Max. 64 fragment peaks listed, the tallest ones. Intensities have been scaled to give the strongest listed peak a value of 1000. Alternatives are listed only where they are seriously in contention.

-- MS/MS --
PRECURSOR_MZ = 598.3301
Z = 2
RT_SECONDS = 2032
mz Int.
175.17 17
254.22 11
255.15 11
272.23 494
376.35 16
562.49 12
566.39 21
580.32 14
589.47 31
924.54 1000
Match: [TMT6plex]-TTTYIDPR (90%)
Mods: a TMT 6/10/11-plex tag on the N-terminus; Elemental formula: C50[13C]4H87N12[15N]O17; Precursor error: +0.8 ppm; Matched intensity: 95%; Cleavages seen: 2 of 7; Order not shown by the fragments: T1-D6
Labelled peaks: 175.17 (y1); 254.22 (y2-H2O); 272.23 (y2); 589.47 (prec-H2O++); 924.54 (b6)

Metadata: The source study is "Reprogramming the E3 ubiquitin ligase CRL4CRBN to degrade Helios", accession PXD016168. Species of origin: Homo sapiens. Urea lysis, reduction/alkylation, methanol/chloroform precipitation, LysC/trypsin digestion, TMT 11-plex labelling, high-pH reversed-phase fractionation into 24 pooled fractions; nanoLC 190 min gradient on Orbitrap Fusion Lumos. Experimental condition: run type: fraction series; strain: Jurkat; material: cells; health: T-cell acute lymphoblastic leukemia cell line; time: 4 hours; tmt channels: vehicle (DMSO) x3, ALV1 1 µM, ALV2 1 µM; fraction: 23. Proteolysis: trypsin. The instrument in this experiment was Orbitrap Fusion Lumos; ions were fragmented by CID. Fragment m/z values are accurate only to about 0.5.